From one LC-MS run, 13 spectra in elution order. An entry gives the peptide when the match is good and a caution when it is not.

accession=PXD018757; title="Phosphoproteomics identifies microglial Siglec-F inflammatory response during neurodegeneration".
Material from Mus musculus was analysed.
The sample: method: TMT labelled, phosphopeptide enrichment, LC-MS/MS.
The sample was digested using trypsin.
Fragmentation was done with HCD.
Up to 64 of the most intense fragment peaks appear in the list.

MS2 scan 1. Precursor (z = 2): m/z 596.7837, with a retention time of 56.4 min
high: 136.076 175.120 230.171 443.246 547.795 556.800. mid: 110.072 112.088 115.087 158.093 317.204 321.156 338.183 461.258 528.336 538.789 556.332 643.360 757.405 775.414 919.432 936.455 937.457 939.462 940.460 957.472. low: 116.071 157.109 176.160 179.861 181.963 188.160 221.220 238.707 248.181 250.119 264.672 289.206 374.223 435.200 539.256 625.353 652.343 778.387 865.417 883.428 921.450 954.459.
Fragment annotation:
- 175.120: y1 +R
- 338.183: y2 +Y
- 539.256: y4 +SN
- 652.343: y5 +I
- 317.204: b1 +(tmt)-S
- 374.223: b2 +G
- 157.109: y1-H2O
- 158.093: y1-NH3
- 321.156: y2-NH3
- 435.200: y3-NH3
- 778.387: y7-H3PO4
- 443.246: b3-H3PO4
- 556.332: b4-H3PO4
- 643.360: b5-H3PO4
- 757.405: b6-H3PO4
- 289.206: a1
- 547.795: precursor-H3PO4²⁺
- 112.088: immonium R-NH3
- 136.076: immonium Y
- 230.171: intact tag
Top hit: (tmt)-SGS(ph)ISNYR
Probability correct: 98%
Runners-up: none in contention
Species: Mus musculus

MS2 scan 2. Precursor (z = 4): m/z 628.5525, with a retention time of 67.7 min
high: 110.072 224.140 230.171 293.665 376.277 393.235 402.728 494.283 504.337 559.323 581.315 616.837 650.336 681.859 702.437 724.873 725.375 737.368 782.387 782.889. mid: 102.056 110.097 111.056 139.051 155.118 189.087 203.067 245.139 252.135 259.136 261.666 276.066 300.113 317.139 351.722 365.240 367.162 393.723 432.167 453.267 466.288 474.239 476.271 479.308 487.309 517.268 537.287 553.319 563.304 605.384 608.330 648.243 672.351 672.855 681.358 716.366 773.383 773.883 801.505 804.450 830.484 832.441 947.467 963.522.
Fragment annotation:
- 376.277: y1 +K(tmt)
- 504.337: y2 +Q
- 605.384: y3 +T
- 702.437: y4 +P
- 351.722: y4²⁺
- 801.505: y5 +V
- 479.308: y6²⁺ +R
- 559.323: y7²⁺ +C(cam)
- 616.837: y8²⁺ +D
- 681.358: y9²⁺ +E
- 724.873: y10²⁺ +S
- 782.387: y11²⁺ +D
- 393.235: b1 +(tmt)-Y
- 494.283: b2 +T
- 581.315: b3 +S
- 487.309: y2-NH3
- 672.351: y9-H2O²⁺
- 716.366: y10-NH3²⁺
- 773.383: y11-H2O²⁺
- 476.271: b2-H2O
- 563.304: b3-H2O
- 650.336: b4-H2O
- 737.368: b5-H3PO4
- 365.240: a1
- 466.288: a2
- 553.319: a3
- 189.087: int(TS)
- 203.067: int(DS)
- 276.066: int(DC(cam))
- 317.139: int(C(cam)R)
- 432.167: int(DC(cam)R)
- 102.056: immonium E
- 230.171: intact tag
- 672.855: y9-H2O²⁺ 13C
- 681.859: y9²⁺ 13C
- 725.375: y10²⁺ 13C
- 773.883: y11-H2O²⁺ 13C
- 782.889: y11²⁺ 13C
Top hit: (tmt)-YTSSS(ph)LDSEDC(cam)RVPTQK(tmt)
Probability correct: 50%
Runners-up: (tmt)-YTSS(ph)SLDSEDC(cam)RVPTQK(tmt) (40%)
Species: Mus musculus

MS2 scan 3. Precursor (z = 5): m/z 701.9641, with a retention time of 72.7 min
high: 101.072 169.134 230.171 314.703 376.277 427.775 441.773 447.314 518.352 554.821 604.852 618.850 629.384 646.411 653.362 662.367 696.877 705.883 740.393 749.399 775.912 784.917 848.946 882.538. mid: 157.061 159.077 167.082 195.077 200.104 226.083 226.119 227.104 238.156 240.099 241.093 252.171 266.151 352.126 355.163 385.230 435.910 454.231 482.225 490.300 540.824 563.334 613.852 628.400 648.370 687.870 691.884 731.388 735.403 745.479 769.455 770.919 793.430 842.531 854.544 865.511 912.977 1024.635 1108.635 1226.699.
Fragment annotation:
- 376.277: y1 +K(tmt)
- 447.314: y2 +A
- 518.352: y3 +A
- 646.411: y4 +Q
- 745.479: y5 +V
- 842.531: y6 +P
- 769.455: b5
- 385.230: b5²⁺
- 882.538: b6 +L
- 441.773: b6²⁺
- 490.300: b7²⁺ +P
- 1108.635: b8 +E
- 554.821: b8²⁺
- 618.850: b9²⁺ +Q
- 662.367: b10²⁺ +S
- 705.883: b11²⁺ +S
- 749.399: b12²⁺ +S
- 784.917: b13²⁺ +A
- 848.946: b14²⁺ +Q
- 912.977: b15²⁺ +Q
- 628.400: y4-H2O
- 629.384: y4-NH3
- 1024.635: y8-H3PO4
- 1226.699: y10-H3PO4
- 613.852: y10-H3PO4²⁺
- 865.511: b6-NH3
- 653.362: b10-H2O²⁺
- 696.877: b11-H2O²⁺
- 740.393: b12-H2O²⁺
- 775.912: b13-H2O²⁺
- 854.544: a6
- 159.077: int(SA)
- 200.104: int(AQ)
- 227.104: int(PE)
- 355.163: int(PEQ)
- 101.072: immonium Q
- 230.171: intact tag
Top hit: (tmt)-ARPSQLPEQSSSAQQNGSVSDIS(ph)PVQAAK(tmt)
Probability correct: 90%
Runners-up: (tmt)-ARPSQLPEQSSSAQQNGSVS(ph)DISPVQAAK(tmt) (5%)
Species: Mus musculus

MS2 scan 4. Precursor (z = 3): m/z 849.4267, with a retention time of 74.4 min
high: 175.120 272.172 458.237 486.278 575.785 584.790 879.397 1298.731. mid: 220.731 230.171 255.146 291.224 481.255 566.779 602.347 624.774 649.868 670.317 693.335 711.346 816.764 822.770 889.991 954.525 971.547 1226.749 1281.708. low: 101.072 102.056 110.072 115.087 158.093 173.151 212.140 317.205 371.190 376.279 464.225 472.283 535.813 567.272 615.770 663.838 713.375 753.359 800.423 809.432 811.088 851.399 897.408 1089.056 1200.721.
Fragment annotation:
- 175.120: y1 +R
- 272.172: y2 +P
- 458.237: y4 +GE
- 670.317: y6 +PD
- 624.774: y11²⁺
- 602.347: b3 +(tmt)-RSE
- 971.547: b7
- 486.278: b7²⁺
- 535.813: b8²⁺ +V
- 1298.731: b10 +LD
- 649.868: b10²⁺
- 158.093: y1-NH3
- 255.146: y2-NH3
- 753.359: y7-H3PO4
- 575.785: y11-H3PO4²⁺
- 615.770: y11-H2O²⁺
- 713.375: b5-NH3
- 954.525: b7-NH3
- 1281.708: b10-NH3
- 889.991: b15-H3PO4²⁺
- 1089.056: b19-H3PO4²⁺
- 816.764: precursor-H3PO4³⁺
- 101.072: immonium Q
- 102.056: immonium E
- 230.171: intact tag
Top hit: (tmt)-RSEGALQVLDPGSRT(ph)PDGEPR
Probability correct: 85%
Runners-up: (tmt)-RSEGALQVLDPGS(ph)RTPDGEPR (5%)
Species: Mus musculus

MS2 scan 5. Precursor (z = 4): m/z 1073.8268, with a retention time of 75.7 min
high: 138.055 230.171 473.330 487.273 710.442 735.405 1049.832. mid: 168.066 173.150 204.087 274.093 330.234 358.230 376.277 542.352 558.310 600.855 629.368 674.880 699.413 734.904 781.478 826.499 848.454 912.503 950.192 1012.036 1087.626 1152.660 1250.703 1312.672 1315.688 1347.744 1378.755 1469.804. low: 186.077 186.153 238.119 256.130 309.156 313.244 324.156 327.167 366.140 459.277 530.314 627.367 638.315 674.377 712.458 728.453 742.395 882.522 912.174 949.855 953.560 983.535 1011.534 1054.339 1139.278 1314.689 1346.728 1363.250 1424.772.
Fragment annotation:
- 376.277: y1 +K(tmt)
- 473.330: y2 +P
- 358.230: b1 +(tmt)-Q
- 487.273: b2 +E
- 558.310: b3 +A
- 742.395: b5 +PS
- 600.855: b7²⁺ +TK(tmt)
- 629.368: b8²⁺ +G
- 1469.804: b10 +PD
- 735.405: b10²⁺
- 848.454: b12²⁺ +PE
- 1011.534: b15²⁺ +PTQ
- 949.855: b21³⁺
- 542.352: y3-H3PO4
- 710.442: y5-H3PO4
- 781.478: y6-H3PO4
- 882.522: y7-H3PO4
- 953.560: y8-H3PO4
- 1250.703: y11-H3PO4
- 1347.744: y12-H3PO4
- 674.377: y12-H3PO4²⁺
- 1363.250: y23-H3PO4²⁺
- 330.234: a1
- 459.277: a2
- 530.314: a3
- 238.119: int(APS-H2O)
- 256.130: int(APS)
- 309.156: int(NPP)
- 324.156: int(PEP)
- 327.167: int(PTQ)
- 627.367: int(K(tmt)GPD)
- 712.458: int(PGTVK(tmt))
- 826.499: int(PGTVK(tmt)N)
- 230.171: intact tag
- 674.880: y12-H3PO4²⁺ 13C
- 950.192: b21³⁺ 13C
- 1012.036: b15²⁺ 13C
Top hit: (tmt)-QEAPSTK(tmt)GPDPEPTQPGTVK(tmt)NPPEAATAPAS(ph)PK(tmt)
Probability correct: 99%
Runners-up: none in contention
Species: Mus musculus

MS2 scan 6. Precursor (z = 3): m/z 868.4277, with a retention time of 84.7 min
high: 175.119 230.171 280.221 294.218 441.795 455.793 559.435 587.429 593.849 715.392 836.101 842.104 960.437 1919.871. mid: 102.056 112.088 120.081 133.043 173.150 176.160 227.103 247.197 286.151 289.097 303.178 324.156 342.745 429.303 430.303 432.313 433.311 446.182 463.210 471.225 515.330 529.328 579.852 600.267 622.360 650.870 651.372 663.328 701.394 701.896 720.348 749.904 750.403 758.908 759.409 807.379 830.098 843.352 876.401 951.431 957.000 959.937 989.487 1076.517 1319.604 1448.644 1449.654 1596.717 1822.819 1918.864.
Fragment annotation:
- 175.119: y1 +R
- 303.178: y2 +Q
- 463.210: y3 +C(cam)
- 663.328: y5 +SL
- 720.348: y6 +G
- 807.379: y7 +S
- 587.429: b1 +(tmt)-K(tmt)
- 294.218: b1²⁺
- 342.745: b2²⁺ +P
- 455.793: b4²⁺ +PE
- 529.328: b5²⁺ +F
- 593.849: b6²⁺ +E
- 622.360: b7²⁺ +G
- 650.870: b8²⁺ +G
- 715.392: b9²⁺ +E
- 758.908: b10²⁺ +S
- 286.151: y2-NH3
- 446.182: y3-NH3
- 876.401: y8-H3PO4
- 989.487: y9-H3PO4
- 1076.517: y10-H3PO4
- 1319.604: y13-H3PO4
- 1448.644: y14-H3PO4
- 1918.864: y18-H3PO4
- 959.937: y18-H3PO4²⁺
- 749.904: b10-H2O²⁺
- 559.435: a1
- 227.103: int(PE)
- 289.097: int(C(cam)Q)
- 324.156: int(PPE)
- 471.225: int(PPEF)
- 600.267: int(PPEFE)
- 102.056: immonium E
- 112.088: immonium R-NH3
- 120.081: immonium F
- 133.043: immonium C(cam)
- 230.171: intact tag
- 651.372: b8²⁺ 13C
- 750.403: b10-H2O²⁺ 13C
- 759.409: b10²⁺ 13C
- 1449.654: y14-H3PO4 13C
Top hit: (tmt)-K(tmt)PPEFEGGESLS(ph)SGSLC(cam)QR
Probability correct: 95%
Runners-up: none in contention
Species: Mus musculus

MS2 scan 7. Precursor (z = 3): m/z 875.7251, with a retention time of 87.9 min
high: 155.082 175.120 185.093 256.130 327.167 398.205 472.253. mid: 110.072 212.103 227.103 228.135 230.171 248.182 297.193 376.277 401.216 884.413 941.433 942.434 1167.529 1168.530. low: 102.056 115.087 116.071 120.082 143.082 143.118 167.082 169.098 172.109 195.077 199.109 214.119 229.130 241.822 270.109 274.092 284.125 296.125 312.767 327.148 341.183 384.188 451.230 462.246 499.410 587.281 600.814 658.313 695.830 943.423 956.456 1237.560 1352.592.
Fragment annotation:
- 175.120: y1 +R
- 401.216: y3 +PE
- 472.253: y4 +A
- 587.281: y5 +D
- 658.313: y6 +A
- 884.413: y8 +PE
- 941.433: y9 +G
- 1167.529: y11 +PE
- 185.093: b2 +(ac)-AA
- 256.130: b3 +A
- 327.167: b4 +A
- 398.205: b5 +A
- 384.188: y3-NH3
- 167.082: b2-H2O
- 228.135: a3
- 115.087: int(AA-CO)
- 143.082: int(AA)
- 155.082: int(GP)
- 169.098: int(AP)
- 199.109: int(PE-CO)
- 212.103: int(GPG)
- 214.119: int(AAA)
- 227.103: int(PE)
- 270.109: int(PGD)
- 284.125: int(PEG)
- 102.056: immonium E
- 1168.530: y11 13C
Top hit: (ac)-AAAAAVGPGLGSGPGDS(ph)PEGPEADAPER
Probability correct: 80%
Runners-up: (ac)-AAAAAVGPGLGS(ph)GPGDSPEGPEADAPER (5%)
Species: Mus musculus

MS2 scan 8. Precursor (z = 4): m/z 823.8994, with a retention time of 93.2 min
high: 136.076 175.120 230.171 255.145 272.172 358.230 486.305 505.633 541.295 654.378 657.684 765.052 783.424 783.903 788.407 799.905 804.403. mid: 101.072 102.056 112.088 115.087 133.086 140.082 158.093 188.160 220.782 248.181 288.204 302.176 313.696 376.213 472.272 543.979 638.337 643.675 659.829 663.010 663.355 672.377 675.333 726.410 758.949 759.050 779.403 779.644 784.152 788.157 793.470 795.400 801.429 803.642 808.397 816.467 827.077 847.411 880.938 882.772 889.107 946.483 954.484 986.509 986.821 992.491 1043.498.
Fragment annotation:
- 175.120: y1 +R
- 272.172: y2 +P
- 486.305: y4 +TL
- 672.377: y6 +AD
- 505.633: y11³⁺
- 543.979: y12³⁺ +D
- 358.230: b1 +(tmt)-Q
- 472.272: b2 +N
- 158.093: y1-NH3
- 255.145: y2-NH3
- 541.295: b3-H3PO4
- 654.378: b4-H3PO4
- 783.424: b5-H3PO4
- 946.483: b6-H3PO4
- 101.072: immonium Q
- 102.056: immonium E
- 112.088: immonium R-NH3
- 136.076: immonium Y
- 230.171: intact tag
Top hit: (tmt)-QNS(ph)LEYM(ox)DQNDDRLK(tmt)SEADTLPR
Probability correct: 98%
Runners-up: none in contention
Species: Mus musculus

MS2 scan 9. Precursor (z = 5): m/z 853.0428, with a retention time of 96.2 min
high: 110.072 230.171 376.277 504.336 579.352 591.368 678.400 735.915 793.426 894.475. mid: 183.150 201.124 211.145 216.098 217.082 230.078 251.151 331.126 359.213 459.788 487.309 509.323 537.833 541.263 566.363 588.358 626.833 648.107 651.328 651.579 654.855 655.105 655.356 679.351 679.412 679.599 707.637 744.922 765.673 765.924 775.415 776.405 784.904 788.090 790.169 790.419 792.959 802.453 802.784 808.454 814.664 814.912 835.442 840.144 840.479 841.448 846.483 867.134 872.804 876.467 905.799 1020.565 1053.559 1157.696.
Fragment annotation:
- 376.277: y1 +K(tmt)
- 504.336: y2 +Q
- 591.368: y3 +S
- 678.400: y4 +S
- 793.426: y5 +D
- 894.475: y6 +T
- 359.213: b1 +(tmt)-E
- 459.788: b4²⁺ +TTK(tmt)
- 509.323: b5²⁺ +V
- 537.833: b6²⁺ +G
- 784.904: b10²⁺
- 841.448: b11²⁺ +I
- 487.309: y2-NH3
- 775.415: y5-H2O
- 776.405: y5-NH3
- 876.467: y6-H2O
- 1157.696: b7-H3PO4
- 579.352: b7-H3PO4²⁺
- 735.915: b10-H3PO4²⁺
- 183.150: int(LP-CO)
- 211.145: int(LP)
- 216.098: int(TN)
- 217.082: int(TD)
- 230.078: int(ND)
- 251.151: int(IH)
- 331.126: int(TND)
- 541.263: int(PITND)
- 110.072: immonium H
- 230.171: intact tag
Top hit: (tmt)-ETTK(tmt)VGT(ph)PTDIHS(ph)EK(tmt)ELPITNDITDSSQK(tmt)
Probability correct: 55%
Runners-up: (tmt)-ETTK(tmt)VGT(ph)PTDIHSEK(tmt)ELPIT(ph)NDITDSSQK(tmt) (25%)
Species: Mus musculus

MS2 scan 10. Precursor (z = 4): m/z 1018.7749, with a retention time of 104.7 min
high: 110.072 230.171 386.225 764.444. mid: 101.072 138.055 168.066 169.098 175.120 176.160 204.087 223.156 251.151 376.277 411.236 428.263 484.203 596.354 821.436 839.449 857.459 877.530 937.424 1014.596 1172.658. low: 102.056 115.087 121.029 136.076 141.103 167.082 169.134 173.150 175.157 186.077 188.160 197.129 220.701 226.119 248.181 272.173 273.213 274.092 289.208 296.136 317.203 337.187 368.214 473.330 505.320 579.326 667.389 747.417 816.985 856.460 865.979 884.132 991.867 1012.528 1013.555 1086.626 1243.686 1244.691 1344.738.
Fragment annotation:
- 175.120: y1 +R
- 428.263: y4 +PVG
- 596.354: y6 +PA
- 667.389: y7 +A
- 764.444: y8 +P
- 877.530: y9 +L
- 1014.596: y10 +H
- 1172.658: y12 +SA
- 1243.686: y13 +A
- 1344.738: y14 +T
- 317.203: b1 +(tmt)-S
- 484.203: b2 +S(ph)
- 937.424: b6
- 411.236: y4-NH3
- 579.326: y6-NH3
- 747.417: y8-NH3
- 386.225: b2-H3PO4
- 839.449: b6-H3PO4
- 289.208: a1
- 141.103: int(PA-CO)
- 169.098: int(PA)
- 169.134: int(PV-CO)
- 197.129: int(PV)
- 223.156: int(HL-CO)
- 226.119: int(PQ)
- 251.151: int(HL)
- 296.136: int(SAH)
- 337.187: int(PAPA)
- 101.072: immonium Q
- 102.056: immonium E
- 110.072: immonium H
- 230.171: intact tag
- 1244.691: y13 13C
Top hit: (tmt)-SS(ph)PQLDPLRK(tmt)S(ph)PTM(ox)EQAVQTASAHLPAPAPVGR
Probability correct: 70%
Runners-up: (tmt)-SS(ph)PQLDPLRK(tmt)SPT(ph)M(ox)EQAVQTASAHLPAPAPVGR (15%)
Species: Mus musculus

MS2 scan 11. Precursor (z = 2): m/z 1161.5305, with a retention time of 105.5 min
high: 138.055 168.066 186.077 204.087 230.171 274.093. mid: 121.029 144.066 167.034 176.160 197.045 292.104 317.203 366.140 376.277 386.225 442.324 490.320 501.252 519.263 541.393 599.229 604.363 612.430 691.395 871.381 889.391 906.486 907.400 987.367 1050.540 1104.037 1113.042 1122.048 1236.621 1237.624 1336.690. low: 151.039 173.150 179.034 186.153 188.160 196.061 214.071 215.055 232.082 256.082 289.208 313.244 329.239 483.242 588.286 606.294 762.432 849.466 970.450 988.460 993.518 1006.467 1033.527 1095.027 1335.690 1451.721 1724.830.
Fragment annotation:
- 376.277: y1 +K(tmt)
- 490.320: y2 +N
- 604.363: y3 +N
- 691.395: y4 +S
- 762.432: y5 +A
- 849.466: y6 +S
- 906.486: y7 +G
- 993.518: y8 +S
- 1050.540: y9 +G
- 1236.621: y10 +W
- 1335.690: y11 +V
- 317.203: b1 +(tmt)-S
- 519.263: b3 +SD
- 987.367: b6 +S(ph)WD
- 386.225: b2-H2O
- 501.252: b3-H2O
- 588.286: b4-H3PO4
- 889.391: b6-H3PO4
- 988.460: b7-H3PO4
- 289.208: a1
- 230.171: intact tag
- 1237.624: y10 13C
Top hit: (tmt)-SSDS(ph)WDVWGSGSASNNK(tmt)
Probability correct: 50%
Runners-up: (tmt)-SS(ph)DSWDVWGSGSASNNK(tmt) (45%)
Species: Mus musculus

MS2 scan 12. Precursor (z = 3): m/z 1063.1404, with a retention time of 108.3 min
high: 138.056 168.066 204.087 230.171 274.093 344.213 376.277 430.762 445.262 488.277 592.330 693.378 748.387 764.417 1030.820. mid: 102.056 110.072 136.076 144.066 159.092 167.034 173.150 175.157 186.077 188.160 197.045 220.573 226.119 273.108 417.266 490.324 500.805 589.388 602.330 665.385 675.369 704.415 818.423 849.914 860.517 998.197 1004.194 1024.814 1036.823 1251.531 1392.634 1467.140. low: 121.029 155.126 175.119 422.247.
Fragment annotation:
- 376.277: y1 +K(tmt)
- 490.324: y2 +N
- 589.388: y3 +V
- 704.415: y4 +D
- 860.517: y5 +R
- 430.762: y5²⁺
- 488.277: y6²⁺ +D
- 602.330: y8²⁺ +ID
- 748.387: y10²⁺ +YE
- 344.213: b1 +(tmt)-N
- 445.262: b2 +T
- 592.330: b3 +F
- 693.378: b4 +T
- 764.417: b5 +A
- 422.247: y5-NH3²⁺
- 675.369: b4-H2O
- 1392.634: b10-H3PO4
- 417.266: a2
- 665.385: a4
- 102.056: immonium E
- 136.076: immonium Y
- 159.092: immonium W
- 230.171: intact tag
Top hit: (tmt)-NTFTAWS(ph)EEDSDYEIDDRDVNK(tmt)
Probability correct: 90%
Runners-up: (tmt)-NTFTAWSEEDS(ph)DYEIDDRDVNK(tmt) (5%)
Species: Mus musculus

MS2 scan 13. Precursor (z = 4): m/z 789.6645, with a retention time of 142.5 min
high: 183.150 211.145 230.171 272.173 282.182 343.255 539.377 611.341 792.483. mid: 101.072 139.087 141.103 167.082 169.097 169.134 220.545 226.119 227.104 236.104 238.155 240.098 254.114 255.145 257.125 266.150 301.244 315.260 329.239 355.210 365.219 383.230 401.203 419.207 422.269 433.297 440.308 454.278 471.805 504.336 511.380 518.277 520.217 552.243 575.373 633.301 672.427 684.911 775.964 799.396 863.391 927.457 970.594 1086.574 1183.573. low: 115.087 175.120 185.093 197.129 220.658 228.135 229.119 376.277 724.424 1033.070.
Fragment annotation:
- 175.120: y1 +R
- 272.173: y2 +P
- 419.207: y3 +M(ox)
- 518.277: y4 +V
- 633.301: y5 +D
- 863.391: y7 +TE
- 343.255: b1 +(tmt)-I
- 440.308: b2 +P
- 539.377: b3 +V
- 1086.574: b8
- 255.145: y2-NH3
- 355.210: y3-CH4SO
- 454.278: y4-CH4SO
- 799.396: y7-CH4SO
- 927.457: y8-CH4SO
- 1183.573: y10-CH4SO
- 792.483: b6-H3PO4
- 315.260: a1
- 511.380: a3
- 282.182: int(PIA)
- 383.230: int(PIAT)
- 401.203: int(ATID)
- 611.341: int(PIATID)
- 101.072: immonium Q
- 230.171: intact tag
Top hit: (tmt)-IPVPSS(ph)PVPIATIDLVQQQTEDVM(ox)PR
Probability correct: 60%
Runners-up: (tmt)-IPVPS(ph)SPVPIATIDLVQQQTEDVM(ox)PR (30%)
Species: Mus musculus